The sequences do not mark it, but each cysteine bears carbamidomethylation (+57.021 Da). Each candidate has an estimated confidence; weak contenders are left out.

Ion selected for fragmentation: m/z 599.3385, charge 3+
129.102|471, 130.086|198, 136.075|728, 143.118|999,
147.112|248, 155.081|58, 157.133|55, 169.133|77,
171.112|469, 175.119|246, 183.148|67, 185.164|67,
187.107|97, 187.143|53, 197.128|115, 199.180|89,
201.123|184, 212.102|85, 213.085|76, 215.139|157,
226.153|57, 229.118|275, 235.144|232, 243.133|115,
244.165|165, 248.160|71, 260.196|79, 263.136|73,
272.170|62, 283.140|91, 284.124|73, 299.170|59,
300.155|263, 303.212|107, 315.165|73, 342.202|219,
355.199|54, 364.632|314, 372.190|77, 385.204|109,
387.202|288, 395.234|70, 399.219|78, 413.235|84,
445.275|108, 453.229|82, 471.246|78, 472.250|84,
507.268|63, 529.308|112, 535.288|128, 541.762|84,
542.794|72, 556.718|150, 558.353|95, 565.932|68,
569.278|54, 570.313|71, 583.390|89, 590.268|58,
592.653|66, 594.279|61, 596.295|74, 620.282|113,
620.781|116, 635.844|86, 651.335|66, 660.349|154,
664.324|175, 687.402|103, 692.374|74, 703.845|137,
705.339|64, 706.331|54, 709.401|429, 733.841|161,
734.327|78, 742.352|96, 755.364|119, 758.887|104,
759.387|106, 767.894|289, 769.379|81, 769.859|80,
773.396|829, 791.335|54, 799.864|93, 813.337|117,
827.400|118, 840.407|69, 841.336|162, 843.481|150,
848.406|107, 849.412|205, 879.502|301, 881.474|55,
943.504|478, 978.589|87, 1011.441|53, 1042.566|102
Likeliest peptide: AVELLDLVGIPM[Oxidation]PEKR, confident, 99%
Modifications: oxidation on M12
Molecular formula: C80H138N20O24S
Monoisotopic mass: 1794.9914 Da
Precursor mass error: +1.3 ppm
Protein's organism: Bacillus atrophaeus
Observed mass: 1794.994 Da
Order not fixed by the main ion series: A1-V2, D6-L7, G9-I10, P11-M12, P13-E14
Peak assignments: 143.118 is a2; 171.112 is b2; 175.119 is y1; 300.155 is b3; 303.212 is y2; 342.202 is internal VEL; 355.199 is y6-CH4SO++; 385.204 is internal DLVG; 387.202 is y6++; 413.235 is b4; 471.246 is internal ELLD; 472.250 is y8++; 529.308 is y4; 635.844 is y11++; 709.401 is y6-CH4SO; 773.396 is y6; 879.502 is y8-CH4SO; 943.504 is y8; 1042.566 is y9

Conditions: The sample comes from Bacillus atrophaeus ATCC 9372. Recorded for this sample: strain: ATCC 9372; material: spores; extract: SDS-PAGE single band, trypsin digest. Proteolysis: trypsin. Spectra from Q Exactive HF.